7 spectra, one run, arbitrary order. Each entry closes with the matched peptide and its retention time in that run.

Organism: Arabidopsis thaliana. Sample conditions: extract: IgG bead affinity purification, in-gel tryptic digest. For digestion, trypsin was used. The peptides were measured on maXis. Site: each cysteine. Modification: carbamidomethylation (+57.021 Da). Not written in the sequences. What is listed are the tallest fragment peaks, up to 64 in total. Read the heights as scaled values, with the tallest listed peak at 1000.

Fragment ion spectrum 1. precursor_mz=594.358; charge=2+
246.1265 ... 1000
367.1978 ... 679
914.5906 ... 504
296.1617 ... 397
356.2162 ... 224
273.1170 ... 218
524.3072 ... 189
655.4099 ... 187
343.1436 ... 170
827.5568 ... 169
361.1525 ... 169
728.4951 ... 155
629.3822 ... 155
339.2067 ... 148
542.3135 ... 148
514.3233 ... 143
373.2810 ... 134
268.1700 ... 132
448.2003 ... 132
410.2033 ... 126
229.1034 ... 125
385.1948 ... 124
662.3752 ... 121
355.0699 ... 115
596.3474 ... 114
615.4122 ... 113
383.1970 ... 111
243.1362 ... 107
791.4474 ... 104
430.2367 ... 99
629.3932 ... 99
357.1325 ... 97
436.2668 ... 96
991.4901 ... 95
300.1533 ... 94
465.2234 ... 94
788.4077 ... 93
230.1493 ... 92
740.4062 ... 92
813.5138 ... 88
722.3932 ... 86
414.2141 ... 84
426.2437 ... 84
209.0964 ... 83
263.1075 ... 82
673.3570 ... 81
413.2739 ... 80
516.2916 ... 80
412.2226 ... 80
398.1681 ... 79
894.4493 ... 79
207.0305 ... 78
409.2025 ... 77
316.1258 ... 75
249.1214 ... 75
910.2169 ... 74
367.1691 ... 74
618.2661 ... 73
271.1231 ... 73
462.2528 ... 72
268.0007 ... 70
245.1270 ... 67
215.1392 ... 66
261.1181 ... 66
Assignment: CISVLLELIK (firm, 99%)
Peak labels:
246.1265 ... 1000 (a2)
367.1978 ... 679 (none)
914.5906 ... 504 (y8)
296.1617 ... 397 (none)
356.2162 ... 224 (LLE internal)
273.1170 ... 218 (none)
524.3072 ... 189 (none)
655.4099 ... 187 (none)
343.1436 ... 170 (b3-H2O)
827.5568 ... 169 (y7)
361.1525 ... 169 (b3)
728.4951 ... 155 (y6)
629.3822 ... 155 (none)
339.2067 ... 148 (none)
542.3135 ... 148 (none)
514.3233 ... 143 (none)
373.2810 ... 134 (y3)
268.1700 ... 132 (none)
448.2003 ... 132 (none)
410.2033 ... 126 (none)
229.1034 ... 125 (none)
385.1948 ... 124 (none)
662.3752 ... 121 (none)
355.0699 ... 115 (none)
596.3474 ... 114 (none)
615.4122 ... 113 (y5)
383.1970 ... 111 (none)
243.1362 ... 107 (none)
791.4474 ... 104 (none)
430.2367 ... 99 (none)
629.3932 ... 99 (none)
357.1325 ... 97 (none)
436.2668 ... 96 (none)
991.4901 ... 95 (none)
300.1533 ... 94 (none)
465.2234 ... 94 (none)
788.4077 ... 93 (none)
230.1493 ... 92 (none)
740.4062 ... 92 (none)
813.5138 ... 88 (none)
722.3932 ... 86 (none)
414.2141 ... 84 (none)
426.2437 ... 84 (none)
209.0964 ... 83 (none)
263.1075 ... 82 (none)
673.3570 ... 81 (none)
413.2739 ... 80 (ISVL internal)
516.2916 ... 80 (none)
412.2226 ... 80 (none)
398.1681 ... 79 (none)
894.4493 ... 79 (none)
207.0305 ... 78 (none)
409.2025 ... 77 (none)
316.1258 ... 75 (none)
249.1214 ... 75 (none)
910.2169 ... 74 (none)
367.1691 ... 74 (none)
618.2661 ... 73 (none)
271.1231 ... 73 (none)
462.2528 ... 72 (none)
268.0007 ... 70 (none)
245.1270 ... 67 (none)
215.1392 ... 66 (none)
261.1181 ... 66 (none)
RT (min): 64.2

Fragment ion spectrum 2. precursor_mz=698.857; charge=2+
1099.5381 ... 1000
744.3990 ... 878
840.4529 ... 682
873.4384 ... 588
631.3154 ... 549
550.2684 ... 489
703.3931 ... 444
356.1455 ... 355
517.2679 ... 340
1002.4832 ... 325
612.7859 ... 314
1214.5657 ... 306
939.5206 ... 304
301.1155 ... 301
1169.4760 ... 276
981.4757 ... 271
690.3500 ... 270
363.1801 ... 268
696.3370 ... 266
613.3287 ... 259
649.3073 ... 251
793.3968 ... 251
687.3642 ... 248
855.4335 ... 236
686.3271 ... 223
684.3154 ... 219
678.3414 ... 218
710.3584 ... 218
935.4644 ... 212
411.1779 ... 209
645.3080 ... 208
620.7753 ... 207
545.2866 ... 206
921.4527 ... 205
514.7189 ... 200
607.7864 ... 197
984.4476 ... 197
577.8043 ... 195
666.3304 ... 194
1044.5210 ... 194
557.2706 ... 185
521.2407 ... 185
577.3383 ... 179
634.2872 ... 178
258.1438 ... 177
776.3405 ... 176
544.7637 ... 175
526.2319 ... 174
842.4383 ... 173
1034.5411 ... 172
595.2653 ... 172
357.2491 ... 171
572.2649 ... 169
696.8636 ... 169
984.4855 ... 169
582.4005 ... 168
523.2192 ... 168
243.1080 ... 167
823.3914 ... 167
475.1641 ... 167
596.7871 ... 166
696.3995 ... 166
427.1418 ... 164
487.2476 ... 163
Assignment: GNASQVHQLVGMR (firm, 99%)
Peak labels:
1099.5381 ... 1000 (none)
744.3990 ... 878 (none)
840.4529 ... 682 (y7)
873.4384 ... 588 (none)
631.3154 ... 549 (none)
550.2684 ... 489 (none)
703.3931 ... 444 (y6)
356.1455 ... 355 (none)
517.2679 ... 340 (none)
1002.4832 ... 325 (none)
612.7859 ... 314 (none)
1214.5657 ... 306 (none)
939.5206 ... 304 (y8)
301.1155 ... 301 (none)
1169.4760 ... 276 (none)
981.4757 ... 271 (none)
690.3500 ... 270 (p-NH3++)
363.1801 ... 268 (y3)
696.3370 ... 266 (none)
613.3287 ... 259 (y11++)
649.3073 ... 251 (none)
793.3968 ... 251 (none)
687.3642 ... 248 (none)
855.4335 ... 236 (none)
686.3271 ... 223 (none)
684.3154 ... 219 (none)
678.3414 ... 218 (none)
710.3584 ... 218 (none)
935.4644 ... 212 (b9)
411.1779 ... 209 (none)
645.3080 ... 208 (none)
620.7753 ... 207 (none)
545.2866 ... 206 (none)
921.4527 ... 205 (none)
514.7189 ... 200 (none)
607.7864 ... 197 (none)
984.4476 ... 197 (none)
577.8043 ... 195 (y10++)
666.3304 ... 194 (none)
1044.5210 ... 194 (none)
557.2706 ... 185 (b6)
521.2407 ... 185 (none)
577.3383 ... 179 (none)
634.2872 ... 178 (none)
258.1438 ... 177 (none)
776.3405 ... 176 (none)
544.7637 ... 175 (none)
526.2319 ... 174 (none)
842.4383 ... 173 (none)
1034.5411 ... 172 (b10)
595.2653 ... 172 (none)
357.2491 ... 171 (none)
572.2649 ... 169 (none)
696.8636 ... 169 (none)
984.4855 ... 169 (none)
582.4005 ... 168 (none)
523.2192 ... 168 (none)
243.1080 ... 167 (b3)
823.3914 ... 167 (none)
475.1641 ... 167 (none)
596.7871 ... 166 (none)
696.3995 ... 166 (none)
427.1418 ... 164 (none)
487.2476 ... 163 (none)
RT (min): 23.7

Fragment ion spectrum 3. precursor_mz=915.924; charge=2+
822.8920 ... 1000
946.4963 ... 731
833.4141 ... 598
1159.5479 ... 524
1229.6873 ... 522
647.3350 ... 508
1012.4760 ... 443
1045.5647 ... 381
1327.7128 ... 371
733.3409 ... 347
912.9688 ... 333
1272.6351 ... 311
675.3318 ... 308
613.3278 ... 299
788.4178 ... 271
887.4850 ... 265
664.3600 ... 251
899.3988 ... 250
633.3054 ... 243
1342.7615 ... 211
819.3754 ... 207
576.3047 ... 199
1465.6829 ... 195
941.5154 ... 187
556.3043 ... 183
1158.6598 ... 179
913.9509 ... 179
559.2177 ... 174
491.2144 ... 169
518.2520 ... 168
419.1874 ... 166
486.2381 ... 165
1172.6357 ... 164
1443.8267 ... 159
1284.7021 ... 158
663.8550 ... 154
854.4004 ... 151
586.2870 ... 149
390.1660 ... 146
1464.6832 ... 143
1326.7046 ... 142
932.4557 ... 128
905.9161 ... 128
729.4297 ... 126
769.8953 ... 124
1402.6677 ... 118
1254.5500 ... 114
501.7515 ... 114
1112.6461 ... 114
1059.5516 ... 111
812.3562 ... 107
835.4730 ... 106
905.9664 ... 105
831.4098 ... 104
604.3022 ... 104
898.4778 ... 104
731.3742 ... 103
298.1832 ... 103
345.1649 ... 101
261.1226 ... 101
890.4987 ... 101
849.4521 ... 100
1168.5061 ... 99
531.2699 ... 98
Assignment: GEPSGMLFLSYMVEDR (firm, 99%)
Peak labels:
822.8920 ... 1000 (y14++)
946.4963 ... 731 (none)
833.4141 ... 598 (none)
1159.5479 ... 524 (y9)
1229.6873 ... 522 (none)
647.3350 ... 508 (none)
1012.4760 ... 443 (y8)
1045.5647 ... 381 (none)
1327.7128 ... 371 (none)
733.3409 ... 347 (none)
912.9688 ... 333 (none)
1272.6351 ... 311 (y10)
675.3318 ... 308 (none)
613.3278 ... 299 (none)
788.4178 ... 271 (none)
887.4850 ... 265 (none)
664.3600 ... 251 (none)
899.3988 ... 250 (y7)
633.3054 ... 243 (PSGMLF internal)
1342.7615 ... 211 (none)
819.3754 ... 207 (b8)
576.3047 ... 199 (none)
1465.6829 ... 195 (none)
941.5154 ... 187 (none)
556.3043 ... 183 (none)
1158.6598 ... 179 (none)
913.9509 ... 179 (none)
559.2177 ... 174 (b6)
491.2144 ... 169 (none)
518.2520 ... 168 (y4)
419.1874 ... 166 (y3)
486.2381 ... 165 (PSGML internal)
1172.6357 ... 164 (none)
1443.8267 ... 159 (none)
1284.7021 ... 158 (none)
663.8550 ... 154 (none)
854.4004 ... 151 (none)
586.2870 ... 149 (none)
390.1660 ... 146 (none)
1464.6832 ... 143 (none)
1326.7046 ... 142 (none)
932.4557 ... 128 (b9)
905.9161 ... 128 (none)
729.4297 ... 126 (none)
769.8953 ... 124 (none)
1402.6677 ... 118 (none)
1254.5500 ... 114 (none)
501.7515 ... 114 (none)
1112.6461 ... 114 (none)
1059.5516 ... 111 (none)
812.3562 ... 107 (y6)
835.4730 ... 106 (none)
905.9664 ... 105 (none)
831.4098 ... 104 (none)
604.3022 ... 104 (none)
898.4778 ... 104 (none)
731.3742 ... 103 (none)
298.1832 ... 103 (none)
345.1649 ... 101 (none)
261.1226 ... 101 (none)
890.4987 ... 101 (none)
849.4521 ... 100 (none)
1168.5061 ... 99 (none)
531.2699 ... 98 (none)
RT (min): 68.1

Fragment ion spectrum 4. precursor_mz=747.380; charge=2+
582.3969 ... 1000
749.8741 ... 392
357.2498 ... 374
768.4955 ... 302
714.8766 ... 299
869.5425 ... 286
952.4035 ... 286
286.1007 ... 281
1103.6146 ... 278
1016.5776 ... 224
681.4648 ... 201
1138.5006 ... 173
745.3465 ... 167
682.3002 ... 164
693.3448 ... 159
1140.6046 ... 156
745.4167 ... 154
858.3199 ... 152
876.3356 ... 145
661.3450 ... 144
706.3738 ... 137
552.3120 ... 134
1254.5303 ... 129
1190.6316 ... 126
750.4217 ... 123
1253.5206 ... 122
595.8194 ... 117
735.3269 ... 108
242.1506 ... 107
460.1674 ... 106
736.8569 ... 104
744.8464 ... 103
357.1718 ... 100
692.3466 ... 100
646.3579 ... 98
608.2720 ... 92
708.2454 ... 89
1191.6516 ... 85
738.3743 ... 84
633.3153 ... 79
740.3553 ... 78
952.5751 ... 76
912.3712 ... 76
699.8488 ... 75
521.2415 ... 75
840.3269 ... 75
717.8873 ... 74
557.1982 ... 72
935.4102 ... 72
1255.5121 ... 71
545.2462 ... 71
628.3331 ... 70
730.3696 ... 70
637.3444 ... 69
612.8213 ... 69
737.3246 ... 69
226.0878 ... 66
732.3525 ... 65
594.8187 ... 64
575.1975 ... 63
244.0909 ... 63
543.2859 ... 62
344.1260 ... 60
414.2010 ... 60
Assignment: DSTSSM(ox)TSVPKPLK (firm, 99%)
Peak labels:
582.3969 ... 1000 (y5)
749.8741 ... 392 (none)
357.2498 ... 374 (y3)
768.4955 ... 302 (y7)
714.8766 ... 299 (none)
869.5425 ... 286 (y8)
952.4035 ... 286 (none)
286.1007 ... 281 (b3-H2O)
1103.6146 ... 278 (y10)
1016.5776 ... 224 (y9)
681.4648 ... 201 (y6)
1138.5006 ... 173 (none)
745.3465 ... 167 (none)
682.3002 ... 164 (none)
693.3448 ... 159 (none)
1140.6046 ... 156 (none)
745.4167 ... 154 (none)
858.3199 ... 152 (none)
876.3356 ... 145 (none)
661.3450 ... 144 (none)
706.3738 ... 137 (none)
552.3120 ... 134 (y10++)
1254.5303 ... 129 (none)
1190.6316 ... 126 (y11)
750.4217 ... 123 (none)
1253.5206 ... 122 (none)
595.8194 ... 117 (y11++)
735.3269 ... 108 (none)
242.1506 ... 107 (none)
460.1674 ... 106 (b5-H2O)
736.8569 ... 104 (none)
744.8464 ... 103 (none)
357.1718 ... 100 (none)
692.3466 ... 100 (none)
646.3579 ... 98 (y12++)
608.2720 ... 92 (none)
708.2454 ... 89 (b7-H2O)
1191.6516 ... 85 (none)
738.3743 ... 84 (p-H2O++)
633.3153 ... 79 (none)
740.3553 ... 78 (none)
952.5751 ... 76 (y9-CH4SO)
912.3712 ... 76 (b9)
699.8488 ... 75 (none)
521.2415 ... 75 (none)
840.3269 ... 75 (none)
717.8873 ... 74 (none)
557.1982 ... 72 (none)
935.4102 ... 72 (none)
1255.5121 ... 71 (none)
545.2462 ... 71 (none)
628.3331 ... 70 (none)
730.3696 ... 70 (none)
637.3444 ... 69 (y12-H2O++)
612.8213 ... 69 (none)
737.3246 ... 69 (none)
226.0878 ... 66 (none)
732.3525 ... 65 (none)
594.8187 ... 64 (none)
575.1975 ... 63 (none)
244.0909 ... 63 (none)
543.2859 ... 62 (none)
344.1260 ... 60 (none)
414.2010 ... 60 (none)
Apparently also in the isolation window: LQDSVSEQSNMEK/2 at m/z 747.84, with b2 242.15, y4 521.24, y5 608.27, y8 952.40, y10 1138.50
RT (min): 22.7

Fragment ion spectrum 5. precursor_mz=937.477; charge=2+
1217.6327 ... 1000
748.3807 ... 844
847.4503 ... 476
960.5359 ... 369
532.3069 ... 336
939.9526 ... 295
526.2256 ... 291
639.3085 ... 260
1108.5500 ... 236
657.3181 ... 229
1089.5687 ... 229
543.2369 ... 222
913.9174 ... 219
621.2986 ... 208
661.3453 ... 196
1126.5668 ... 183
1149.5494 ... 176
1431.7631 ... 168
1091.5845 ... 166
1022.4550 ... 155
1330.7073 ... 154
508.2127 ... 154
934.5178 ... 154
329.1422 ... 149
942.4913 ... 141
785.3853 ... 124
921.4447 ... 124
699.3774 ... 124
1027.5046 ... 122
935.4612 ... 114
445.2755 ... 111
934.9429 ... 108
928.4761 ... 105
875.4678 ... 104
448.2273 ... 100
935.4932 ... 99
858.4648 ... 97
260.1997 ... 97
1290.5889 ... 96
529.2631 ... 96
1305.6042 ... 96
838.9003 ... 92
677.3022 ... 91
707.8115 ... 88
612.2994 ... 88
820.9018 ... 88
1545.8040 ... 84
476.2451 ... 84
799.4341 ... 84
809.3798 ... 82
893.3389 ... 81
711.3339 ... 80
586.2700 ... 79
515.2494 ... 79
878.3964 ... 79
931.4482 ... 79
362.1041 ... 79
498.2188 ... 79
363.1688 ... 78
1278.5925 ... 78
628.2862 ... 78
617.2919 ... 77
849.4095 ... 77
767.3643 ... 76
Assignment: EAQNTIQELVSESGQLK (firm, 99%)
Peak labels:
1217.6327 ... 1000 (y11)
748.3807 ... 844 (y7)
847.4503 ... 476 (y8)
960.5359 ... 369 (y9)
532.3069 ... 336 (y5)
939.9526 ... 295 (none)
526.2256 ... 291 (b5-H2O)
639.3085 ... 260 (b6-H2O)
1108.5500 ... 236 (b10-H2O)
657.3181 ... 229 (b6)
1089.5687 ... 229 (y10)
543.2369 ... 222 (none)
913.9174 ... 219 (none)
621.2986 ... 208 (none)
661.3453 ... 196 (y6)
1126.5668 ... 183 (b10)
1149.5494 ... 176 (none)
1431.7631 ... 168 (y13)
1091.5845 ... 166 (none)
1022.4550 ... 155 (none)
1330.7073 ... 154 (y12)
508.2127 ... 154 (none)
934.5178 ... 154 (none)
329.1422 ... 149 (b3)
942.4913 ... 141 (none)
785.3853 ... 124 (b7)
921.4447 ... 124 (none)
699.3774 ... 124 (none)
1027.5046 ... 122 (b9)
935.4612 ... 114 (none)
445.2755 ... 111 (y4)
934.9429 ... 108 (none)
928.4761 ... 105 (p-H2O++)
875.4678 ... 104 (none)
448.2273 ... 100 (none)
935.4932 ... 99 (none)
858.4648 ... 97 (none)
260.1997 ... 97 (y2)
1290.5889 ... 96 (none)
529.2631 ... 96 (none)
1305.6042 ... 96 (none)
838.9003 ... 92 (none)
677.3022 ... 91 (none)
707.8115 ... 88 (none)
612.2994 ... 88 (none)
820.9018 ... 88 (none)
1545.8040 ... 84 (y14)
476.2451 ... 84 (none)
799.4341 ... 84 (none)
809.3798 ... 82 (none)
893.3389 ... 81 (none)
711.3339 ... 80 (none)
586.2700 ... 79 (none)
515.2494 ... 79 (none)
878.3964 ... 79 (none)
931.4482 ... 79 (none)
362.1041 ... 79 (none)
498.2188 ... 79 (none)
363.1688 ... 78 (none)
1278.5925 ... 78 (none)
628.2862 ... 78 (none)
617.2919 ... 77 (none)
849.4095 ... 77 (none)
767.3643 ... 76 (b7-H2O)
RT (min): 54.1

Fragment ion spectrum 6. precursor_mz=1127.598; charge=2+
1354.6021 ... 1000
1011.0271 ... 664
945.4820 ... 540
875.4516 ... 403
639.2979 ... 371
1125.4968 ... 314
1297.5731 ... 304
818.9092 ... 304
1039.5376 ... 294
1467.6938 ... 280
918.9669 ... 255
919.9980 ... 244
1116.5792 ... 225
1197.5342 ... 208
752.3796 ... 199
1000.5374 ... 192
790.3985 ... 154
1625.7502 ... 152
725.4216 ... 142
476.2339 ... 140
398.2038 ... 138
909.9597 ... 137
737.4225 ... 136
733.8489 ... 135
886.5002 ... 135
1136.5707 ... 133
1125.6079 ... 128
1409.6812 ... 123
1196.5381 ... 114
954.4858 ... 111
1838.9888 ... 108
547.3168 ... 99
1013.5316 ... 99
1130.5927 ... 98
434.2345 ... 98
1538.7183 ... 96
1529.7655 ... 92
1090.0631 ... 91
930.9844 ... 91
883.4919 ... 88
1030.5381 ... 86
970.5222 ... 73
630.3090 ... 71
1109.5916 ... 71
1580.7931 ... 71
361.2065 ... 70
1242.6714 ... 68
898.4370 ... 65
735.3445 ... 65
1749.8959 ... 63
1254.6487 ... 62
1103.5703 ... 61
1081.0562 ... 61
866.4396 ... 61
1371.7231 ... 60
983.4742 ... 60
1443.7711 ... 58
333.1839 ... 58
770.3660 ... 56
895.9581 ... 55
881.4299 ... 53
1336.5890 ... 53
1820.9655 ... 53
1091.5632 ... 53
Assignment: NISTPVISAELENPLELTSAR (firm, 99%)
Peak labels:
1354.6021 ... 1000 (none)
1011.0271 ... 664 (none)
945.4820 ... 540 (none)
875.4516 ... 403 (none)
639.2979 ... 371 (none)
1125.4968 ... 314 (none)
1297.5731 ... 304 (none)
818.9092 ... 304 (none)
1039.5376 ... 294 (none)
1467.6938 ... 280 (none)
918.9669 ... 255 (none)
919.9980 ... 244 (y17++)
1116.5792 ... 225 (none)
1197.5342 ... 208 (none)
752.3796 ... 199 (none)
1000.5374 ... 192 (y9)
790.3985 ... 154 (none)
1625.7502 ... 152 (none)
725.4216 ... 142 (b7)
476.2339 ... 140 (none)
398.2038 ... 138 (b4-H2O)
909.9597 ... 137 (none)
737.4225 ... 136 (none)
733.8489 ... 135 (none)
886.5002 ... 135 (y8)
1136.5707 ... 133 (none)
1125.6079 ... 128 (b11)
1409.6812 ... 123 (none)
1196.5381 ... 114 (none)
954.4858 ... 111 (none)
1838.9888 ... 108 (y17)
547.3168 ... 99 (y5)
1013.5316 ... 99 (none)
1130.5927 ... 98 (none)
434.2345 ... 98 (y4)
1538.7183 ... 96 (none)
1529.7655 ... 92 (y14)
1090.0631 ... 91 (none)
930.9844 ... 91 (none)
883.4919 ... 88 (b9)
1030.5381 ... 86 (none)
970.5222 ... 73 (y18++)
630.3090 ... 71 (none)
1109.5916 ... 71 (none)
1580.7931 ... 71 (none)
361.2065 ... 70 (none)
1242.6714 ... 68 (y11)
898.4370 ... 65 (none)
735.3445 ... 65 (none)
1749.8959 ... 63 (none)
1254.6487 ... 62 (b12)
1103.5703 ... 61 (none)
1081.0562 ... 61 (none)
866.4396 ... 61 (none)
1371.7231 ... 60 (y12)
983.4742 ... 60 (none)
1443.7711 ... 58 (none)
333.1839 ... 58 (y3)
770.3660 ... 56 (none)
895.9581 ... 55 (none)
881.4299 ... 53 (none)
1336.5890 ... 53 (none)
1820.9655 ... 53 (b17)
1091.5632 ... 53 (none)
RT (min): 63.2

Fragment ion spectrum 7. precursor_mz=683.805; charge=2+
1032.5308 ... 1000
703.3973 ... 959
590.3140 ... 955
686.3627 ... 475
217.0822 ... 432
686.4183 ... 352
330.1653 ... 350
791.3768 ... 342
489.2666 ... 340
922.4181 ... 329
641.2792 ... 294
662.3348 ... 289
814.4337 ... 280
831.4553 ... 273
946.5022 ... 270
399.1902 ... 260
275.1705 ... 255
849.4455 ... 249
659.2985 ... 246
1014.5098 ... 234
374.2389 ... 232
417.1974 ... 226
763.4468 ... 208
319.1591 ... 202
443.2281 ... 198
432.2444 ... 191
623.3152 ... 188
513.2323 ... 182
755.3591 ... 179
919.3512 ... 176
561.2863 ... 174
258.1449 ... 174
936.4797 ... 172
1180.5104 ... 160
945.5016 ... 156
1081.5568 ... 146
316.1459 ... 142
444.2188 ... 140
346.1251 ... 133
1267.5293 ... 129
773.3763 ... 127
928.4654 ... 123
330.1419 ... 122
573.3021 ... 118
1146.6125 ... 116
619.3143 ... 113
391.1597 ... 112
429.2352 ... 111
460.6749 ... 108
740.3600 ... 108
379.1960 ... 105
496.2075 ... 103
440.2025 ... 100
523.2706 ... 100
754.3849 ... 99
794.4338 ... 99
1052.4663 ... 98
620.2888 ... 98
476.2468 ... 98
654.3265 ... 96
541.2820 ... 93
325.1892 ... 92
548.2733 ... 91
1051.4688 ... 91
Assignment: VSEEMETELGDK (firm, 99%)
Peak labels:
1032.5308 ... 1000 (none)
703.3973 ... 959 (none)
590.3140 ... 955 (none)
686.3627 ... 475 (none)
217.0822 ... 432 (none)
686.4183 ... 352 (none)
330.1653 ... 350 (none)
791.3768 ... 342 (y7)
489.2666 ... 340 (none)
922.4181 ... 329 (y8)
641.2792 ... 294 (none)
662.3348 ... 289 (y6)
814.4337 ... 280 (none)
831.4553 ... 273 (none)
946.5022 ... 270 (none)
399.1902 ... 260 (none)
275.1705 ... 255 (none)
849.4455 ... 249 (none)
659.2985 ... 246 (none)
1014.5098 ... 234 (none)
374.2389 ... 232 (none)
417.1974 ... 226 (none)
763.4468 ... 208 (none)
319.1591 ... 202 (y3)
443.2281 ... 198 (none)
432.2444 ... 191 (y4)
623.3152 ... 188 (none)
513.2323 ... 182 (none)
755.3591 ... 179 (none)
919.3512 ... 176 (none)
561.2863 ... 174 (y5)
258.1449 ... 174 (none)
936.4797 ... 172 (none)
1180.5104 ... 160 (y10)
945.5016 ... 156 (none)
1081.5568 ... 146 (none)
316.1459 ... 142 (b3)
444.2188 ... 140 (none)
346.1251 ... 133 (none)
1267.5293 ... 129 (y11)
773.3763 ... 127 (y7-H2O)
928.4654 ... 123 (none)
330.1419 ... 122 (none)
573.3021 ... 118 (none)
1146.6125 ... 116 (none)
619.3143 ... 113 (none)
391.1597 ... 112 (none)
429.2352 ... 111 (none)
460.6749 ... 108 (none)
740.3600 ... 108 (none)
379.1960 ... 105 (none)
496.2075 ... 103 (none)
440.2025 ... 100 (none)
523.2706 ... 100 (none)
754.3849 ... 99 (none)
794.4338 ... 99 (none)
1052.4663 ... 98 (y9 iso1)
620.2888 ... 98 (none)
476.2468 ... 98 (none)
654.3265 ... 96 (none)
541.2820 ... 93 (none)
325.1892 ... 92 (none)
548.2733 ... 91 (none)
1051.4688 ... 91 (y9)
RT (min): 30.4